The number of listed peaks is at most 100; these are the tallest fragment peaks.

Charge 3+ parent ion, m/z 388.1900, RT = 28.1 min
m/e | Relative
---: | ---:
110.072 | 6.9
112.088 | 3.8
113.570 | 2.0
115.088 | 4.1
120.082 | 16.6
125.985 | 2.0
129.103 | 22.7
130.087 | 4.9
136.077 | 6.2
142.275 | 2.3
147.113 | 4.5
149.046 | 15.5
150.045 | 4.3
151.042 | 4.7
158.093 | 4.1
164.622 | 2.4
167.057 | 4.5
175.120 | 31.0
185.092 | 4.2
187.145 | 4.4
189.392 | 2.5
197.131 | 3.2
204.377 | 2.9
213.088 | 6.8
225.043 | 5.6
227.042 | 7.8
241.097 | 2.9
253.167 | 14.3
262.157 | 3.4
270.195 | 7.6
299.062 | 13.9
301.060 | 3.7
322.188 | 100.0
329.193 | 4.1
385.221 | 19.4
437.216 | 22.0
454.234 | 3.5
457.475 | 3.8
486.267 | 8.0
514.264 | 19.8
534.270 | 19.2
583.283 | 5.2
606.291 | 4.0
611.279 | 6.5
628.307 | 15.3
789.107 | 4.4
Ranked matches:
1. LRDENPDFR selected as M+1, more likely than not
2. LRDEN[Deamidated]PDFR, less likely
Source protein: Fatty acyl-CoA reductase 1 (FAR1, Q8WVX9)
Species: Homo sapiens
Measured neutral mass: 1161.548 Da (M+1 peak)
Peak assignments, taking the likeliest candidate: {"y2": 322.19, "y1": 175.12, "y3": 437.22, "b4": 514.26, "b3": 385.22, "y4": 534.27, "Imm-F": 120.08, "b5": 628.31, "b2-NH3": 253.17, "a4": 486.27, "b2": 270.20, "internal PD": 213.09, "b5-NH3": 611.28, "internal PD-CO": 185.09, "y1-NH3": 158.09, "Imm-R-NH3": 112.09}

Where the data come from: Source organism: Homo sapiens. Digested with trypsin. Fragmentation method: HCD.